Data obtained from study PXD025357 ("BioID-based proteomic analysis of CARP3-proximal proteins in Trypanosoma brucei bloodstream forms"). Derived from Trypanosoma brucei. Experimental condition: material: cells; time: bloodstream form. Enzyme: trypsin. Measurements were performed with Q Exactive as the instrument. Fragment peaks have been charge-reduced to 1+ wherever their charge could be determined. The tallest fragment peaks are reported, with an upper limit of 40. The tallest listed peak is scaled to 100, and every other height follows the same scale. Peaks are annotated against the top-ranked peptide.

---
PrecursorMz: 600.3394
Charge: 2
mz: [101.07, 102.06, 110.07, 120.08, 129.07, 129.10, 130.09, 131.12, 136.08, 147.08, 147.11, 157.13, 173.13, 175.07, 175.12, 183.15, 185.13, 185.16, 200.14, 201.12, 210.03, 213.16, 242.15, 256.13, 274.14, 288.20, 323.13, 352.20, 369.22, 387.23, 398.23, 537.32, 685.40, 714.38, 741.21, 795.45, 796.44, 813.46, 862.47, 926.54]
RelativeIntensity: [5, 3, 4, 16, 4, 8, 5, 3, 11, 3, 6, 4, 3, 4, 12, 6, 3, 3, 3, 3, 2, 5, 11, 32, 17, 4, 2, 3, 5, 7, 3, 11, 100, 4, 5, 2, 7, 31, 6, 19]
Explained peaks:
685.40,y6
256.13,b3-H2O
813.46,y7
926.54,y8
274.14,b3
175.12,y1
242.15,internal-LQ
387.23,b4
101.07,imm Q
213.16,internal-VL
175.07,b2
288.20,y2
185.16,internal-VL-CO
147.08,a2
398.23,y7-H2O 2+
795.45,y7-H2O
Candidates:
1. SSVLQPNSVLR [high]
PTMs: none | Chemical formula: C51H90N16O17 | Precursor error: -2.3 ppm | Explained intensity: 67% | Cleavages seen: 6 of 10 | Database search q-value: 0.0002 | Neutral mass: 1198.664 Da | Order taken from the database: P6-V9